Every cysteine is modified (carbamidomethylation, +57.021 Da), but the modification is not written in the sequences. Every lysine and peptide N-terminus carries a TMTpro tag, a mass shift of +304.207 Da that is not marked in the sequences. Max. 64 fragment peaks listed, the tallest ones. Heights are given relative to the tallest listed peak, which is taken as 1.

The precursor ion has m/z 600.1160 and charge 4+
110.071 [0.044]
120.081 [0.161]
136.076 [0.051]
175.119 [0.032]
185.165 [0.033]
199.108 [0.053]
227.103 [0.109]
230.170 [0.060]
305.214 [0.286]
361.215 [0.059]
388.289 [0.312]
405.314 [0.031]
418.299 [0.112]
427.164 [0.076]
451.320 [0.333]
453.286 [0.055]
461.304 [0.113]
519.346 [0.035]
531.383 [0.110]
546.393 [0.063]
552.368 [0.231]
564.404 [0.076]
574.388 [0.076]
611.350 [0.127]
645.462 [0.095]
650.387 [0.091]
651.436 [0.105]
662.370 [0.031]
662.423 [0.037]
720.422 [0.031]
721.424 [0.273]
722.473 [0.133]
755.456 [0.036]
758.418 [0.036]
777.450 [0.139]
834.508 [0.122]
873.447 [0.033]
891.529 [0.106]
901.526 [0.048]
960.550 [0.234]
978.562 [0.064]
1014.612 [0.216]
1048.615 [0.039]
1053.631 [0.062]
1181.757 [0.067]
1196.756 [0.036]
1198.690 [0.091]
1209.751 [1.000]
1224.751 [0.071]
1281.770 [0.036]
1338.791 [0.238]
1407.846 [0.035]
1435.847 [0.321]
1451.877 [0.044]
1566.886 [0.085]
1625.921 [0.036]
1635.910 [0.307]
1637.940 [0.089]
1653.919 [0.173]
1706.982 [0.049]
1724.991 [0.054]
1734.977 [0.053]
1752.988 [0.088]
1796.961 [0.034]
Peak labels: nothing assigned
Ranked matches: unknown

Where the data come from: Source species: Rattus norvegicus. The sample: material: hippocampus; time: young adult (8 weeks old at start); tmt mix: ethanol gavage and water gavage rats; fraction: 17. The enzyme used for digestion was trypsin. Mass spectrometer used: Q Exactive HF.